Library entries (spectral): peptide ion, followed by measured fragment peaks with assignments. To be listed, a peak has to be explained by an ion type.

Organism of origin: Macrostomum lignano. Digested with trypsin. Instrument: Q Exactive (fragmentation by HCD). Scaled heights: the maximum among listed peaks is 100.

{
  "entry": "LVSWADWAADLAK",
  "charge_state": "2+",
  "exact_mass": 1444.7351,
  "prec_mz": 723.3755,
  "moz": [1233.585,960.479,889.442,774.416,588.337,517.298,446.261,444.191,373.151,371.192,345.155,331.234,300.192,282.180,258.108,218.151,213.160,201.124,185.165,159.092,147.113,130.086,129.103],
  "i": [14,34,18,19,16,17,13,10,17,6,8,15,11,8,6,10,41,11,100,48,12,8,49],
  "assignment": ["y11","y9","y8","y7","y6","y5","y4","internal-ADWA","internal-WAD","internal-AADL","internal-SWA","y3","b3","b3-H2O","internal-AAD","y2","b2","y2-NH3","a2","Imm-W","y1","y1-NH3","y1-H2O"]
}
Est. probability: 0.99

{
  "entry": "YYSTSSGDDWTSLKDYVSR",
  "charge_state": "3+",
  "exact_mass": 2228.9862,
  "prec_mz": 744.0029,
  "moz": [1369.671,1254.646,1068.567,967.522,952.941,952.436,880.489,858.397,814.882,771.363,767.406,685.341,639.310,628.330,627.829,524.283,414.166,396.156,375.114,361.220,347.119,327.133,299.139,262.151,260.088,251.103,223.108,189.087,175.119,175.072,171.077,161.092,159.092,136.076],
  "i": [1,2,6,7,2,2,2,2,3,1,5,3,6,2,2,8,1,1,3,3,2,8,44,4,1,2,2,3,7,1,4,3,6,100],
  "assignment": ["y11","y10","y9","y8","y17^2 isotope","y17^2","y7","y15^2","y14^2","y13^2","y6","y11^2","y5","y10^2 isotope","y10^2","y4","b3","b3-H2O","internal-SGDD","y3","internal-SSGD","b2","a2","y2","internal-SGD","internal-YS","internal-YS-CO","internal-ST","y1","internal-SS","internal-ST-H2O","internal-ST-CO","Imm-W","Imm-Y"]
}
Est. probability: 0.99